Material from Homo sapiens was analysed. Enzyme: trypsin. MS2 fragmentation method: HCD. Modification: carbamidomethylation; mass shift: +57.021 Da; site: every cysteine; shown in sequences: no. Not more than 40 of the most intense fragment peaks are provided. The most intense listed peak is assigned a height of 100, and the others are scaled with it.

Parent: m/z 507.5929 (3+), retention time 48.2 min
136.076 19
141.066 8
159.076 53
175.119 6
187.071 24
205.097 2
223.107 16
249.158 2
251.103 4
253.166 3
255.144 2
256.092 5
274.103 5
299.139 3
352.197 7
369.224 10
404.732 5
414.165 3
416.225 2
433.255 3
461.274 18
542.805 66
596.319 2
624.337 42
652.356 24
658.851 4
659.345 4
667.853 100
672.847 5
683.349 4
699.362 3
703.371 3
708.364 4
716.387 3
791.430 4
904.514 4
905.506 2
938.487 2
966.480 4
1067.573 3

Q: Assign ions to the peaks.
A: 667.85 -> y10(2+); 542.81 -> y8(2+); 159.08 -> a2; 624.34 -> y9(2+); 187.07 -> b2; 652.36 -> y5; 136.08 -> immonium Y; 461.27 -> y7(2+); 223.11 -> internal SY-CO; 369.22 -> y3; 352.20 -> y3-NH3; 175.12 -> y1; 274.10 -> b3; 404.73 -> y6(2+); 256.09 -> b3-H2O; 251.10 -> internal SY; 659.35 -> y10-NH3(2+); 904.51 -> y7-NH3; 658.85 -> y10-H2O(2+); 791.43 -> y6-NH3; 433.26 -> internal YLR; 1067.57 -> y8-NH3; 414.17 -> internal SYY; 703.37 -> y11(2+); 255.14 -> y2-NH3; 596.32 -> internal YYLR

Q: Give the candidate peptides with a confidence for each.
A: N[+0.9840]ASYYLRPWPPR (99%)

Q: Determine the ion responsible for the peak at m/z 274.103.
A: The peak at m/z 274.103 is b3: the first 3 residues (NAS), charge 1+.

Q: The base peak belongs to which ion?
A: The peak at m/z 667.853 is assigned to y10(2+), which represents the last 10 residues (SYYLRPWPPR), charge 2+.